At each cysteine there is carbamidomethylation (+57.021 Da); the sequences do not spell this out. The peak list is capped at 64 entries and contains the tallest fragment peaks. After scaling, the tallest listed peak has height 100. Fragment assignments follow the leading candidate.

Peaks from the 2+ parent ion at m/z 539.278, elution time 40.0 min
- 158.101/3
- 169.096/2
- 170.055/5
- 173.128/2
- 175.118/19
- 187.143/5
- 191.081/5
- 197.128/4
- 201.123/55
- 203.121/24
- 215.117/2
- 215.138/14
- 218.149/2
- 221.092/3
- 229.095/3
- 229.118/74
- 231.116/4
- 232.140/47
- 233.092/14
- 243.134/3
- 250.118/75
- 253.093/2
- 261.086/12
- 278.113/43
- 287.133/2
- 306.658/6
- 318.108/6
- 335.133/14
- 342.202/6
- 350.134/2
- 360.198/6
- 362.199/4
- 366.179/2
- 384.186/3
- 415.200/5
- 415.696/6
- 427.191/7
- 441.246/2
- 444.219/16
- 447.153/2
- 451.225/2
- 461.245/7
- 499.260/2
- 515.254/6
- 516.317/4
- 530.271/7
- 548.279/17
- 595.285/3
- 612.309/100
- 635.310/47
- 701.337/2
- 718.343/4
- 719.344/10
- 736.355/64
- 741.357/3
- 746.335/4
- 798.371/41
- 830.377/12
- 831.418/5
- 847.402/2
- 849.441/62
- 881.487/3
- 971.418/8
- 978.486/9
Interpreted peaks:
175.12: y_1
360.20: y_3
461.25: y_4
548.28: y_5
635.31: y_6
736.36: y_7
849.44: y_8
978.49: y_9
229.12: b_2
342.20: b_3
444.22: y_4-17
718.34: y_7-18
201.12: a_2
530.27: prec-18^2+
187.14: LT-28 internal
197.13: LT-18 internal
215.14: LT internal
243.13: EL internal
287.13: TGQ internal
Peptide matches: {"VELTSSTGQR": "very strong"}
Modifications: none; Elemental formula: C43H76N14O18; Calculated mass: 1076.5462 Da; Matched intensity: 45%; Bonds covered: 8 of 9; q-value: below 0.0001; Protein: Xanthine dehydrogenase family protein, medium subunit (SPO0831, Q5LV71); Protein positions: 127-136; Protein's organism: Ruegeria pomeroyi; Neutral mass: 1076.541 Da; Residues whose order the peaks leave open: G8-Q9
Likely interfering peptide: NYGEPAPDGR (2+, m/z 538.24): y_2 232.14, b_2 278.11, b_3 335.13, y_5 515.25, y_6 612.31, y_7 741.36, y_8 798.37

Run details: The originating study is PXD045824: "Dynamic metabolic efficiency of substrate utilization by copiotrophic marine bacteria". The study's record names Alteromonas macleodii and Ruegeria pomeroyi DSS-3. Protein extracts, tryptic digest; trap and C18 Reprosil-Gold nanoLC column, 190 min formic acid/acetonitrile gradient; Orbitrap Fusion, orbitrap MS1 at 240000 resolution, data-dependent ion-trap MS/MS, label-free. Experimental condition: strain: DSS-3; material: cells; medium: acetate. The digest was prepared with trypsin. Spectra were acquired on Orbitrap Fusion.